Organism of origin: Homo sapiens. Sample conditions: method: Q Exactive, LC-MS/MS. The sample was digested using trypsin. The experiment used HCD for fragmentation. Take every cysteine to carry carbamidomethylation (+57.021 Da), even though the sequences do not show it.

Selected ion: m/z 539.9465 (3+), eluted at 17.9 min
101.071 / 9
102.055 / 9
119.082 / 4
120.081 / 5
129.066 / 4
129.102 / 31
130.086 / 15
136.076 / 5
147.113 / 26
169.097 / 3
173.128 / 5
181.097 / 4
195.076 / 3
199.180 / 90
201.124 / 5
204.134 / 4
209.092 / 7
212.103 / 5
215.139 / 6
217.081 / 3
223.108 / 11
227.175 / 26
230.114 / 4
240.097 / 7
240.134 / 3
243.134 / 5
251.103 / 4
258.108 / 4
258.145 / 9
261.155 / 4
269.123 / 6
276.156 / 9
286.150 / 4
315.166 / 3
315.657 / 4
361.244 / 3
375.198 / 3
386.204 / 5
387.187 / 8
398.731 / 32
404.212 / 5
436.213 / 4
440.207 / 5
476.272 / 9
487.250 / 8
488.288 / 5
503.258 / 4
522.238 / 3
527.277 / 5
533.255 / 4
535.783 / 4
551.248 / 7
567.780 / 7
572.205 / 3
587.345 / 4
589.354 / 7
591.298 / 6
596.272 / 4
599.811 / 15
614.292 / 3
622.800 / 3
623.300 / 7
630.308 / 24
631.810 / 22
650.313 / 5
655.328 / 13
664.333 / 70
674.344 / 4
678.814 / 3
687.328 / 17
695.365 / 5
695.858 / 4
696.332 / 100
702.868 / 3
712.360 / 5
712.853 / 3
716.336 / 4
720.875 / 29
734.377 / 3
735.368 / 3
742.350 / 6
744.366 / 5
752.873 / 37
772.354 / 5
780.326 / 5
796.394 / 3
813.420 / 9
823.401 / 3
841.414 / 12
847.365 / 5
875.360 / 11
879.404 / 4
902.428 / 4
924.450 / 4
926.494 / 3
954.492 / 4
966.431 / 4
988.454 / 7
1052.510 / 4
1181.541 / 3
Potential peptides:
1. LLEQERAQVM(ox)QEK: 0.99
Monoisotopic mass: 1616.8192 Da
Intensity explained: 63%
Measured neutral mass: 1616.818 Da
Assigned peaks:
m/z 101.071: imm. Q
m/z 102.055: imm. E
m/z 129.102: y1-H2O
m/z 130.086: y1-NH3
m/z 147.113: y1
m/z 199.180: a2
m/z 215.139: internal-LE-CO
m/z 227.175: b2
m/z 230.114: internal-EQ-CO
m/z 240.097: internal-EQ-H2O
m/z 243.134: internal-LE
m/z 258.108: internal-EQ
m/z 258.145: y2-H2O
m/z 276.156: y2
m/z 286.150: internal-ER
m/z 386.204: y3-H2O
m/z 387.187: y3-NH3
m/z 404.212: y3
m/z 487.250: y4-CH4SO
m/z 503.258: y8^2+
m/z 535.783: y9-CH4SO^2+
m/z 551.248: y4
m/z 567.780: y9^2+
m/z 599.811: y10-CH4SO^2+
m/z 622.800: y10-H2O^2+
m/z 623.300: y10-NH3^2+
m/z 631.810: y10^2+
m/z 650.313: y5
m/z 664.333: y11-CH4SO^2+
m/z 687.328: y11-H2O^2+
m/z 696.332: y11^2+
m/z 720.875: y12-CH4SO^2+
m/z 744.366: y12-NH3^2+
m/z 752.873: y12^2+